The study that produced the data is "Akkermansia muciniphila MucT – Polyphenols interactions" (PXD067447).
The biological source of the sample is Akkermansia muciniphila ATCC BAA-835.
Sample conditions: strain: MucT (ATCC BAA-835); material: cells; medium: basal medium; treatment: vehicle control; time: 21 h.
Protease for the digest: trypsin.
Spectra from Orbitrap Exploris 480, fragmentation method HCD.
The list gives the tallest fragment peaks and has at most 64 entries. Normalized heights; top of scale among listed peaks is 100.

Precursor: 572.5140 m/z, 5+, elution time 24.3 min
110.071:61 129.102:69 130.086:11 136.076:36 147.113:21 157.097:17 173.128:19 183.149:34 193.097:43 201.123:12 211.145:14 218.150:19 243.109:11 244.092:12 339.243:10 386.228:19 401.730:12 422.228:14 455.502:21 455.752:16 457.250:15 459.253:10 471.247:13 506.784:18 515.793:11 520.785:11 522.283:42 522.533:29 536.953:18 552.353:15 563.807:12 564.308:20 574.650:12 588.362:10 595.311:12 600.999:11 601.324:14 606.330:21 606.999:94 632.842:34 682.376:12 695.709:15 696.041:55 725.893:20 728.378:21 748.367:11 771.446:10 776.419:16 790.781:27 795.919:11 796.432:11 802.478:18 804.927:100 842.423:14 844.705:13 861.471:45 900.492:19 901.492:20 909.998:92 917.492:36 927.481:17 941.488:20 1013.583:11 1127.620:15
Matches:
#1 VGNAM[Oxidation]PLKNVPLGTSVHNIEIRPGSGGK - 0.99
Molecular formula: C123H208N38O38S | Monoisotopic mass: 2857.5232 Da | Precursor mass error: +3.6 ppm | Source protein: Large ribosomal subunit protein uL2 (rplB, B2UMT7) | Protein positions: 126-153 | Organism: Akkermansia muciniphila
Assigned peaks: {"804.93": "y16^2", "607.00": "y18^3", "910.00": "y18^2", "129.10": "a2", "110.07": "H immonium", "861.47": "y17^2", "632.84": "y12^2", "183.15": "internal PL-CO", "790.78": "y23^3", "147.11": "y1", "564.31": "y11^2", "901.49": "y26^3", "941.49": "b9", "725.89": "y14^2", "900.49": "y9", "386.23": "y8^2", "536.95": "y16^3", "157.10": "b2", "776.42": "y15^2", "552.35": "internal PLKNV", "1127.62": "y11", "211.15": "internal PL", "422.23": "y12^3", "471.25": "b9^2", "574.65": "y17^3", "682.38": "y13^2", "130.09": "y1-NH3", "795.92": "y16-H2O^2", "520.79": "b10^2", "243.11": "internal GNA", "1013.58": "y10", "771.45": "y8", "339.24": "internal PLK"}